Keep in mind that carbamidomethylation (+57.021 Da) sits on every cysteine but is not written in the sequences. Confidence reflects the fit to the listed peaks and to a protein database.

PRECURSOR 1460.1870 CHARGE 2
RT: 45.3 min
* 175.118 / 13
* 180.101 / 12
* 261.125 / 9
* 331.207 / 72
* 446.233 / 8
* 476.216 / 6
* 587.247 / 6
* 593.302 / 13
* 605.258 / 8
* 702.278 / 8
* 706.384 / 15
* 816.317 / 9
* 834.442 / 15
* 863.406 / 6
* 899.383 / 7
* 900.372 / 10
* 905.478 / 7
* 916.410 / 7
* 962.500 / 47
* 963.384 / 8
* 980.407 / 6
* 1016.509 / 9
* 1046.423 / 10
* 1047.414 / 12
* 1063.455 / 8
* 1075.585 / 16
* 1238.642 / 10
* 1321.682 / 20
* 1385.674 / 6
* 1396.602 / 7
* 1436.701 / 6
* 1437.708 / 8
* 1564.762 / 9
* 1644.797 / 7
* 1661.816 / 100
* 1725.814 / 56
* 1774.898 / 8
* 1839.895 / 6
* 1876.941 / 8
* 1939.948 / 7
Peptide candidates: {"LM(+15.99)NTENNFTLPGADM(+15.99)YLGAQLFDGVR": "90%"}
Calculated mass: 2918.3579 Da
Precursor mass error: +0.5 ppm
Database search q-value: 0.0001
Observed mass: 2918.359 Da
Residues the ladder does not order: L1-M2, N3-T4, N6-F8, T9-L10, P11-D14, G24-V25
What each peak is:
* 175.118 = y1
* 261.125 = b2
* 331.207 = y3
* 446.233 = y4
* 476.216 = b4
* 587.247 = b5-H2O
* 593.302 = y5
* 605.258 = b5
* 702.278 = b6-NH3
* 706.384 = y6
* 816.317 = b7-NH3
* 834.442 = y7
* 863.406 = y16(2+)
* 905.478 = y8
* 916.410 = b8-CH4SO
* 962.500 = y9
* 963.384 = b8-NH3
* 980.407 = b8
* 1063.455 = b9-H2O
* 1075.585 = y10
* 1238.642 = y11
* 1321.682 = y12-CH4SO
* 1385.674 = y12
* 1436.701 = y13-CH4SO
* 1437.708 = y13-CH4SO isotope
* 1564.762 = y15-CH4SO
* 1661.816 = y16-CH4SO
* 1725.814 = y16
* 1774.898 = y17-CH4SO
* 1939.948 = y18

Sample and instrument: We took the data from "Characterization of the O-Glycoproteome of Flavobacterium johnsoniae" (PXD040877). The sample derives from Flavobacterium johnsoniae UW101. Protein cleavage by trypsin. The instrument in this experiment was Orbitrap Fusion Lumos.